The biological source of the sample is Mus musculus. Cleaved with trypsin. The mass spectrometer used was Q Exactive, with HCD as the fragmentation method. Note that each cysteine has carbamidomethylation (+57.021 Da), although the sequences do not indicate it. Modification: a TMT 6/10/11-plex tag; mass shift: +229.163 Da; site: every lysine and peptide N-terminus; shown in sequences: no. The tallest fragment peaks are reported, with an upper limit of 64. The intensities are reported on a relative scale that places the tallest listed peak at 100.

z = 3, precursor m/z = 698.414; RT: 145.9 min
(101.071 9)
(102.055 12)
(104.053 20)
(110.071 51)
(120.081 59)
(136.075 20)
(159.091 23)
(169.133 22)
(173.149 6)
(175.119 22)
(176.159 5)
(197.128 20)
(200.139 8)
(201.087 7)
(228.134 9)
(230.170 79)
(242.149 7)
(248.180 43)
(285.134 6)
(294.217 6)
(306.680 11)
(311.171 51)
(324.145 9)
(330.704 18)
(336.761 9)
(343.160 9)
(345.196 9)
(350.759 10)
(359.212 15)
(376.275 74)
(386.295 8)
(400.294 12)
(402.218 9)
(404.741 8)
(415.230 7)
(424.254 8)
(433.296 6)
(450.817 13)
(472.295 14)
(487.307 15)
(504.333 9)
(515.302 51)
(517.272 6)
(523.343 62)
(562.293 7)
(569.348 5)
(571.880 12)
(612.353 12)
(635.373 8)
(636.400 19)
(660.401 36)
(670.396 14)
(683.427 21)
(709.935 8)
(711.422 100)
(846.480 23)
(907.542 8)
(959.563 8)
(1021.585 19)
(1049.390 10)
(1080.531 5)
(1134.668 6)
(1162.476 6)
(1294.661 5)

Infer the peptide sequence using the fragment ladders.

The precursor m/z of 698.414 at charge 3+ translates to a neutral mass of 2092.220 Da.

We read the y series from the C-terminus, starting from water plus a proton (19.018):
y1 376.275: +357.257 = K(+229.16)
y2 523.343: +147.068 = F
y3 660.401: +137.058 = H
y4 846.480: +186.079 = W
y5 959.563: +113.083 = L/I
What is left from the last y ion to MH+: 1133.66 = a stretch that the mass alone does not identify

The b series is read from the N-terminus and starts from a proton (1.007):
b1 345.196: +344.189 = D with the terminal +229.16
b2 402.218: +57.022 = G
b3 515.302: +113.084 = L/I
b4 612.353: +97.051 = P
b5 711.422: +99.069 = V
b7 907.542: +196.120 = maybe P + V; order not shown
b8 1021.585: +114.043 = N
b9 1134.668: +113.083 = L/I

The steps fix DGLPV<gap 196.120>NLLWHFK, where a mass stands for residues that they leave open. Mass does not tell L from I, so L stands for either.

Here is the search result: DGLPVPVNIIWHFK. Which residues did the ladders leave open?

- PV: calculated 196.121, observed 196.120
Whole peptide: calculated 2092.224 Da, measured 2092.220.

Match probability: 99%
Annotation: y1 376.275; y2 523.343; y3 660.401; y3^2+ 330.704; y4 846.480; y5 959.563; b1 345.196; b2 402.218; b3 515.302; b4 612.353; b5 711.422; b7 907.542; b8 1021.585; b9 1134.668; y4-NH3^2+ 415.230; a3 487.307; a5 683.427; internal PV-CO 169.133; internal PV 197.128; internal NI-CO 200.139; internal NI 228.134; internal HF 285.134; internal PVN 311.171; internal WH 324.145; internal PVNI 424.254; immonium H 110.071; immonium F 120.081; immonium W 159.091; whole tag 230.170